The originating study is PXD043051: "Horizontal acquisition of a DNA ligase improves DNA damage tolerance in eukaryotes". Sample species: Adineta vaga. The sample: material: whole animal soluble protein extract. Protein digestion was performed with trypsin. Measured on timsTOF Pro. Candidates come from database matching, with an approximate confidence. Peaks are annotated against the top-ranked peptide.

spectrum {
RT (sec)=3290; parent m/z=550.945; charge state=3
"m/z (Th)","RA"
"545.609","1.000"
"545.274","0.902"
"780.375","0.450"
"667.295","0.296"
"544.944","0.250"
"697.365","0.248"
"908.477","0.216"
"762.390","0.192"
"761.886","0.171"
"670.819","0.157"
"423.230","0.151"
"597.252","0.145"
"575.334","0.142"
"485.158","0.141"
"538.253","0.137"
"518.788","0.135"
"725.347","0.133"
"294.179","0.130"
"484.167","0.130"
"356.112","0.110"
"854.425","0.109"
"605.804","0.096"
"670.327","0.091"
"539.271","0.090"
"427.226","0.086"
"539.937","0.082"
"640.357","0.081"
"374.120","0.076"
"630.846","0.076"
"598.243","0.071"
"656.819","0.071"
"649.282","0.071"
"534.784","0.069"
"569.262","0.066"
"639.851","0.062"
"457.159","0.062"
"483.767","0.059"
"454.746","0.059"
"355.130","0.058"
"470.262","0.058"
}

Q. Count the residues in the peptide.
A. Its length is 13 residues.

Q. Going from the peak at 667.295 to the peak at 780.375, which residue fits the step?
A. Spacing 113.080 -> leucine or isoleucine (L/I), residue mass 113.084.

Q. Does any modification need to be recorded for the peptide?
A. The answer is no.

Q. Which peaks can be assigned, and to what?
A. 294.179 y2 +FK, 423.230 y3 +E, 538.253 y4 +D, 667.295 y5 +E, 780.375 y6 +L, 908.477 y7 +K, 454.746 y7 2+, 518.788 y8 2+ +K, 575.334 y9 2+ +L, 639.851 y10 2+ +E, 697.365 y11 2+ +D, 761.886 y12 2+ +E, 649.282 y5-H2O, 630.846 y10-H2O 2+, 355.130 b3-H2O, 356.112 b3-NH3, 484.167 b4-H2O, 485.158 b4-NH3, 597.252 b5-H2O, 598.243 b5-NH3, 725.347 b6-H2O, 854.425 b7-NH3, 427.226 b7-H2O 2+, 483.767 b8-H2O 2+, 605.804 b10-H2O 2+, 670.327 b11-H2O 2+, 670.819 b11-NH3 2+, 544.944 precursor-H2O 3+, 545.274 precursor-NH3 3+, 374.120 internal EDE, 545.609 precursor-NH3 3+ M+1, 640.357 y10 2+ M+1, 762.390 y12 2+ M+1

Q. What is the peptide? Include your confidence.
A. QEDELKKLEDEFK - 0.99

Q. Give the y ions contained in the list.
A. y2, y3, y4, y5, y6, y7, y8, y9, y10, y11 and y12.

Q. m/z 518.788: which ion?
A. The peak at m/z 518.788 comes from y8 2+, that is, the last 8 residues (KKLEDEFK), charge 2+.